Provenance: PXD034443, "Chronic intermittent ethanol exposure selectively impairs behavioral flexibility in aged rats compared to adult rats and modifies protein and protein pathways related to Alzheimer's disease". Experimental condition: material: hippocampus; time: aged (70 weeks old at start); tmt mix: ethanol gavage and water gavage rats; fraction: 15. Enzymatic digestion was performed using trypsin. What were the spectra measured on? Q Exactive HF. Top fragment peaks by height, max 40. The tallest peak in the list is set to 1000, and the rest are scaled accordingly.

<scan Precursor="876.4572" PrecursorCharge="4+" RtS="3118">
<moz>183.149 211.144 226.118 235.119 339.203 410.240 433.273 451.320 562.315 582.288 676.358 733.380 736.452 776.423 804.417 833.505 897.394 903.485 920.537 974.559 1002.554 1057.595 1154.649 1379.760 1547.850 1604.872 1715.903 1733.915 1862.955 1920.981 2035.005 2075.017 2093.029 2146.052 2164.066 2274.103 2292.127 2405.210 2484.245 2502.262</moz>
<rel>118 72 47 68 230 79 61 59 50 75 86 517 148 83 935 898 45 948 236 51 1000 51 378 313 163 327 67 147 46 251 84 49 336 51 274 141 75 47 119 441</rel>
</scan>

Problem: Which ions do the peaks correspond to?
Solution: 183.15 internal PL-CO, 211.14 internal PL, 226.12 internal PQ, 235.12 internal PH, 339.20 internal PLQ, 410.24 internal PLQA, 433.27 b1, 451.32 y1, 562.32 b2, 582.29 internal PLQAGD, 676.36 b3, 733.38 b4, 736.45 y4, 776.42 a5, 804.42 b5, 833.51 y5, 903.49 b6, 920.54 y6, 974.56 a7, 1002.55 b7, 1057.60 y7, 1154.65 y8, 1379.76 y10, 1547.85 y12, 1604.87 y13, 1715.90 y14-H2O, 1733.92 y14, 1862.96 y15, 2035.01 y17, 2075.02 y18-NH3, 2146.05 y19-NH3, 2274.10 y20-NH3, 2484.25 y22-NH3

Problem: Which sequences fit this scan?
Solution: [TMTpro]-QENGAVVPLQAGDGEEGPAPQPHSPPSTK[TMTpro], probability 99%

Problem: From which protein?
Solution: Proline-rich transmembrane protein 2 (Prrt2, D3ZFB6), residues 183 to 211.